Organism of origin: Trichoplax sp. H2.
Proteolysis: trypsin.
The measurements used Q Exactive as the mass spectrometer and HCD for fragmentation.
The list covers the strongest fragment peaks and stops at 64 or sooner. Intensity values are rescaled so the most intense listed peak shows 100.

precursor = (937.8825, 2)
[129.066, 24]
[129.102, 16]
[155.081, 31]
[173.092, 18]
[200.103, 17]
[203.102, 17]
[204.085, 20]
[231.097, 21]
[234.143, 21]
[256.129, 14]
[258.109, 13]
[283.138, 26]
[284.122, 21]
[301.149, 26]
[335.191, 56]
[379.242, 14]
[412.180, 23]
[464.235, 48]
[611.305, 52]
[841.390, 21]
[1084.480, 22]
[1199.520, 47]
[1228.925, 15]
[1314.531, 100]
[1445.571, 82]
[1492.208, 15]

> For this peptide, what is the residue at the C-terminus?
Lysine, written K.

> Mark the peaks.
  234.143 y2
  335.191 y3
  464.235 y4
  611.305 y5
  841.390 y7
  1084.480 y9
  1199.520 y10
  1314.531 y11
  1445.571 y12
  129.066 b2
  200.103 b3
  301.149 b4
  129.102 y1-H2O
  283.138 b4-H2O
  412.180 b5-H2O
  155.081 internal AT-H2O
  173.092 internal AT
  203.102 internal TE-CO
  231.097 internal TE

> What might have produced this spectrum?
1. GAATEMDDDQTEFETSK (near certain)

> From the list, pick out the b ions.
b2, b3 and b4.

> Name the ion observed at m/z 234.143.
m/z: 234.143 | Ion: y2 | Description: the last 2 residues (SK), charge 1+

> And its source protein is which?
RNA helicase (TRIADDRAFT_38398, B3SAG4, Trichoplax adhaerens), residues 6 to 22 (shared; other genes: 1).